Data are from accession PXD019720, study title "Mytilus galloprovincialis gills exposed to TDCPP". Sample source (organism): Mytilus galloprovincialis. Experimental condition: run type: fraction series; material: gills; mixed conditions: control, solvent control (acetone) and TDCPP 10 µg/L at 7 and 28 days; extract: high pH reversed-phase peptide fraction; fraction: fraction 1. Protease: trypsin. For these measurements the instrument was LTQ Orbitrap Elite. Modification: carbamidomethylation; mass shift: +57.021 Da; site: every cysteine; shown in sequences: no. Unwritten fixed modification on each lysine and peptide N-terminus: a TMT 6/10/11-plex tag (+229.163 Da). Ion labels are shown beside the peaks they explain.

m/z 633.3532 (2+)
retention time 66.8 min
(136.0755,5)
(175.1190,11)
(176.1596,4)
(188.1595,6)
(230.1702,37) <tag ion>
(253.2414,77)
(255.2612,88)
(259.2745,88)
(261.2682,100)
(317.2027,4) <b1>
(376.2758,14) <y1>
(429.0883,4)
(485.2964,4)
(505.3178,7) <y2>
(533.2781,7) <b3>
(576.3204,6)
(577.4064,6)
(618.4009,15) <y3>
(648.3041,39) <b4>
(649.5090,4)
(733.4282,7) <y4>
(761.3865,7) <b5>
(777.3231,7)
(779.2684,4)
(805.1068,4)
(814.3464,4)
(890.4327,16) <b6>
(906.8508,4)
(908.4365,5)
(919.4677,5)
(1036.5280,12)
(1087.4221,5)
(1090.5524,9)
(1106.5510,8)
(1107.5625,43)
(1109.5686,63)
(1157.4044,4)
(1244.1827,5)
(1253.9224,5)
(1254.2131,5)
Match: STDDIEK, 0.98
Calculated mass: 1264.6916 Da
Error: +0.2 ppm
Intensity explained: 21%
Bond coverage: 5 of 6
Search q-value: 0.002
From protein: VWFA domain-containing protein (MGAL_10B018349, A0A8B6BZC7)
Position in protein: 217-223
Taxon: Mytilus galloprovincialis
Observed mass: 1264.692 Da
Residues the ladder does not order: T2-D3